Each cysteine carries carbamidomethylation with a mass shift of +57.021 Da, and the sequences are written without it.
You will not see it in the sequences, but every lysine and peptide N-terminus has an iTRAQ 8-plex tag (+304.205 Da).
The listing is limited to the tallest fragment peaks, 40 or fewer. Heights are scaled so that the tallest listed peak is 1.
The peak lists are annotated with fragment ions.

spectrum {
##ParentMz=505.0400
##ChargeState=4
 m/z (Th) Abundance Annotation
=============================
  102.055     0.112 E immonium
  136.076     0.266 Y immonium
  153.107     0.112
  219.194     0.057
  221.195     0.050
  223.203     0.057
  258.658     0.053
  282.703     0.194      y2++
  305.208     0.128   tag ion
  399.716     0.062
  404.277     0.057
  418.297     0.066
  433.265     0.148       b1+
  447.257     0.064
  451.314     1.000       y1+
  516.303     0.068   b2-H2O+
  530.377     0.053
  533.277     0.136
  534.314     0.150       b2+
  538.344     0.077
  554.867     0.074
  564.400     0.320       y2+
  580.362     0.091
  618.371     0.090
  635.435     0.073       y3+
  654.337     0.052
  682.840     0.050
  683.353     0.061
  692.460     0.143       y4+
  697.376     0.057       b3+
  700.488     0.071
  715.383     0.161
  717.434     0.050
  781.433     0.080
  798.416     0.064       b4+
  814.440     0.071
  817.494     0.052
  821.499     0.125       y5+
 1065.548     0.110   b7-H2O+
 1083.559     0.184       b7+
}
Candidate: QTYTLDGIEGALK
Confidence: confident
Alternatives: none
Precursor mass error: -2.2 ppm | Cleavages seen: 10 of 12 | Order not shown by the fragments: L5-G7

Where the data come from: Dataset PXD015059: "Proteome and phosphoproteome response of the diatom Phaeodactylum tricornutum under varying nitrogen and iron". Species of origin: Phaeodactylum tricornutum. Experimental condition: material: cells. Digestion: trypsin. The experiment used LTQ Orbitrap Velos as its mass spectrometer.